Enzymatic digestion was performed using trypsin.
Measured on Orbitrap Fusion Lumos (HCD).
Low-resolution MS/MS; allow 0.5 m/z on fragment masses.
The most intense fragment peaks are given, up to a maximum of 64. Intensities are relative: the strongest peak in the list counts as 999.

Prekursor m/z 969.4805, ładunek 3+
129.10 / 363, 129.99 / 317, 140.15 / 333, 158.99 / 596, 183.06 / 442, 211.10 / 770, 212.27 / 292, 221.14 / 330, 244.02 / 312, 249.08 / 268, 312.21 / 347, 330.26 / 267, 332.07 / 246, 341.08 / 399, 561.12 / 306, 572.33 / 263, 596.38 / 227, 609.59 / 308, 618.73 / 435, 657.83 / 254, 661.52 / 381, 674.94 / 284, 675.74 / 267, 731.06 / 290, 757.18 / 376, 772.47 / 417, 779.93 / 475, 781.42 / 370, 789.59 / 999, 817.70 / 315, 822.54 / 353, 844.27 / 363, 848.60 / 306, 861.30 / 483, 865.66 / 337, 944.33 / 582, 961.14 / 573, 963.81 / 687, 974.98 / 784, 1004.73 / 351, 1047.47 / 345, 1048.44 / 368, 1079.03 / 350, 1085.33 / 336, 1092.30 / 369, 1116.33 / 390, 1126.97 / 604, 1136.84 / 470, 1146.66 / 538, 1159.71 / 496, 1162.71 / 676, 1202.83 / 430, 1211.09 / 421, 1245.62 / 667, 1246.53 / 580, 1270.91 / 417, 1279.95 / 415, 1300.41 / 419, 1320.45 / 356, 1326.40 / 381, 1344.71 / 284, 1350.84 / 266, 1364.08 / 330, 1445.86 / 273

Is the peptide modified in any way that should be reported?
Nope.

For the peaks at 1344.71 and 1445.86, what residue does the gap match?
The step is 101.15; threonine (T) has residue mass 101.05 and matches it.

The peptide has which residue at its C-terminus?
Lysine, symbol K.

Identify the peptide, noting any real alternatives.
ASEKDSGSVMQDLLTVTQNLEVSETPK
Match confidence: 99%

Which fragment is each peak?
129.10 y(1)-H2O | 158.99 b(2) | 244.02 y(2) | 561.12 y(5) or b(11)++ | 674.94 b(13)++ | 731.06 b(14)++ | 779.93 y(14)++ | 789.59 y(7) | 861.30 b(9) | 963.81 precursor-H2O+++ | 1245.62 y(11) | 1246.53 y(11) isotope | 1344.71 y(12) | 1445.86 y(13)

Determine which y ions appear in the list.
y2, y7, y11, y12, y13 and y14.